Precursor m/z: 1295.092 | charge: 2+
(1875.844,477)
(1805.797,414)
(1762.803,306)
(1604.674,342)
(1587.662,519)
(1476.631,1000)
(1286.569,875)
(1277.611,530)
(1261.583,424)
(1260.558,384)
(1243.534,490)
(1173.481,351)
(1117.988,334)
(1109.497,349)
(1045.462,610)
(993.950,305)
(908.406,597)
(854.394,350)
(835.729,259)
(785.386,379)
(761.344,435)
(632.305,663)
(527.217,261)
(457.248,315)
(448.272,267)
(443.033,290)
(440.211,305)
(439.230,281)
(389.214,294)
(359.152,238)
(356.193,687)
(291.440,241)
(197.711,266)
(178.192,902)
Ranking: {"NLQTEQASLQSENTHFENENQK": "99%"}
Elemental formula: C106H165N33O43 | Monoisotopic mass: 2588.1739 Da | From protein: Melanoma inhibitory activity protein 2 (MIA2, Q96PC5) | Measured neutral mass: 2588.169 Da | Order not fixed by the main ion series: N1-Q3, E5-Q6, S8-L9, S11-E12, N13-T14, N18-E19, N20-K22
Peak annotations:
(1875.844,477) y16+
(1805.797,414) n/a
(1762.803,306) n/a
(1604.674,342) y13+
(1587.662,519) y13-NH3+
(1476.631,1000) y12+
(1286.569,875) prec-NH3++
(1277.611,530) n/a
(1261.583,424) n/a
(1260.558,384) y10+
(1243.534,490) y10-NH3+
(1173.481,351) n/a
(1117.988,334) n/a
(1109.497,349) n/a
(1045.462,610) y8+
(993.950,305) y17-NH3++
(908.406,597) y7+
(854.394,350) b8-H2O+
(835.729,259) n/a
(785.386,379) b7+
(761.344,435) y6+
(632.305,663) y5+
(527.217,261) n/a
(457.248,315) b4+
(448.272,267) n/a
(443.033,290) n/a
(440.211,305) b4-NH3+
(439.230,281) b4-H2O+
(389.214,294) y3+
(359.152,238) n/a
(356.193,687) b3+
(291.440,241) n/a
(197.711,266) n/a
(178.192,902) n/a

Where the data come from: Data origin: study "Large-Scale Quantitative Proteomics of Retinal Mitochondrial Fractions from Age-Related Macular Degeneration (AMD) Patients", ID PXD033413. This sample is of Homo sapiens origin. Sample conditions: material: retinal pigment epithelium, organelle-enriched fraction; clinical group: no AMD (Minnesota Grading System stage 1). enzyme=trypsin. Data acquired on Orbitrap Fusion Lumos.